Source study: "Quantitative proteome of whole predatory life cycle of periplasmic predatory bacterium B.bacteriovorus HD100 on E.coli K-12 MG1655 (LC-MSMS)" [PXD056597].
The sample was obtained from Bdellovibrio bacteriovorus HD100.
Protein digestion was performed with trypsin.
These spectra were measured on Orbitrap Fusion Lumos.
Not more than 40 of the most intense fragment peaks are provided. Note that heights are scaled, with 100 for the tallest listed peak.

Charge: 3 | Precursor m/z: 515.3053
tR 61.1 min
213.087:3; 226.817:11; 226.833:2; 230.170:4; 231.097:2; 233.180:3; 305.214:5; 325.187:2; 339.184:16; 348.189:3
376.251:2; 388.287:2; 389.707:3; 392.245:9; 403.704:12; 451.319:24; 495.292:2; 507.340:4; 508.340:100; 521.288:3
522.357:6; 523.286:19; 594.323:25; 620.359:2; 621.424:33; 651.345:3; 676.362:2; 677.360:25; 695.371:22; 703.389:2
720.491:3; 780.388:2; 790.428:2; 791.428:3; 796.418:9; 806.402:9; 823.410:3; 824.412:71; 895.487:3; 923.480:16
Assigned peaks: 451.319 -> y1 | 508.340 -> y2 | 621.424 -> y3 | 720.491 -> y4 | 392.245 -> b1 | 523.286 -> b2 | 594.323 -> b3 | 695.371 -> b4 | 824.412 -> b5 | 923.480 -> b6 | 677.360 -> b4-H2O | 806.402 -> b5-H2O | 495.292 -> a2 | 796.418 -> a5 | 895.487 -> a6 | 213.087 -> int. TE-H2O | 231.097 -> int. TE | 305.214 -> whole tag
What it could be: {"(+304.21)-SMATEVIGK(+304.21)": 0.99}
Calculated monoisotopic mass: 1542.8937 Da; Precursor mass error: +0.3 ppm